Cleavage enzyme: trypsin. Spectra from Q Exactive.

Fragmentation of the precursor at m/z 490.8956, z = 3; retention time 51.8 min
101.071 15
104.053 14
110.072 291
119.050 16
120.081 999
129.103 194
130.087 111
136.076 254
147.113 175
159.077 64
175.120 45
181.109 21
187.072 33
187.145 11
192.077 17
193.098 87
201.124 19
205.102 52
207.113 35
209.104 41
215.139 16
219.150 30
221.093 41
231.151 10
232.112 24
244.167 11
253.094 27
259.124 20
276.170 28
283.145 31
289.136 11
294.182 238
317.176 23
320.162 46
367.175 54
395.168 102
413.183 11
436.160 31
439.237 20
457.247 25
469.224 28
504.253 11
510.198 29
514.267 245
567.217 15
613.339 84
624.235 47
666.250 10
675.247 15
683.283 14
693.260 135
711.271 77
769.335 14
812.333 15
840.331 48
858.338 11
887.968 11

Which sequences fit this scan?
  DAAHDGGSFVGYFK 99%

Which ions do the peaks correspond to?
- y1, 147.113
- y2, 294.182
- y3, 457.247
- y4, 514.267
- y5, 613.339
- b2, 187.072
- b4, 395.168
- b5, 510.198
- b6, 567.217
- b7, 624.235
- b8, 711.271
- b9, 858.338
- y1-H2O, 129.103
- y1-NH3, 130.087
- y2-H2O, 276.170
- y3-H2O, 439.237
- b8-H2O, 693.260
- b9-H2O, 840.331
- a2, 159.077
- a4, 367.175
- internal AH-CO, 181.109
- internal GY-CO, 193.098
- internal AH, 209.104
- internal GY, 221.093
- internal HD, 253.094
- internal VGY, 320.162
- imm(H), 110.072
- imm(F), 120.081
- imm(Y), 136.076

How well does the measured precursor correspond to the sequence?
Calc. m/z 490.8931, error +5.0 ppm.